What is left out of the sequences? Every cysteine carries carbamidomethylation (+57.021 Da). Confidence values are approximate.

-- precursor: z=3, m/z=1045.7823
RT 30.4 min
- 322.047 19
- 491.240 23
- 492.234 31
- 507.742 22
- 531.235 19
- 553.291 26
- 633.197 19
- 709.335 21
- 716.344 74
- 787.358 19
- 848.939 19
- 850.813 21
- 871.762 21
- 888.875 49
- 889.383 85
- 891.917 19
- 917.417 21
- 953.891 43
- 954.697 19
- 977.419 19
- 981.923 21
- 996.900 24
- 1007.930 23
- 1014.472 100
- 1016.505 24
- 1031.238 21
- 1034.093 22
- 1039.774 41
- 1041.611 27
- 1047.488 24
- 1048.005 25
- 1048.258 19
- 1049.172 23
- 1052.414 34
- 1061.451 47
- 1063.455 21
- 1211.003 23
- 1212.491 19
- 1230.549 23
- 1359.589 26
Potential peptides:
* CCSLETKPECSPLNVESEPNSPQTQDK at M+1	25%
* CCSLETKPECSPLN[Deamidated]VESEPNSPQTQDK	20%
* something unlisted	55%
Deamidation and a 13C precursor both add about 1 Da.
Explained peaks (best match):
* 491.240 = y4+
* 507.742 = y9++
* 553.291 = internal PLNVE
* 716.344 = y6+
* 891.917 = y16++
* 917.417 = y8+
* 1014.472 = y9+
* 1039.774 = precursor-NH3+++
* 1052.414 = b18-NH3++
* 1230.549 = y11+
* 1359.589 = y12+

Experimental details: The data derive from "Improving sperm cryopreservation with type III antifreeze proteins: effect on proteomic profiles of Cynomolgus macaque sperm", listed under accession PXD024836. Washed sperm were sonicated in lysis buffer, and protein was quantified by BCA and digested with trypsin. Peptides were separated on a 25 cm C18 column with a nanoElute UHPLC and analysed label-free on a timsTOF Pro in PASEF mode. Recorded for this sample: organism: Macaca fascicularis; material: sperm. Digest: trypsin. Spectra from timsTOF Pro.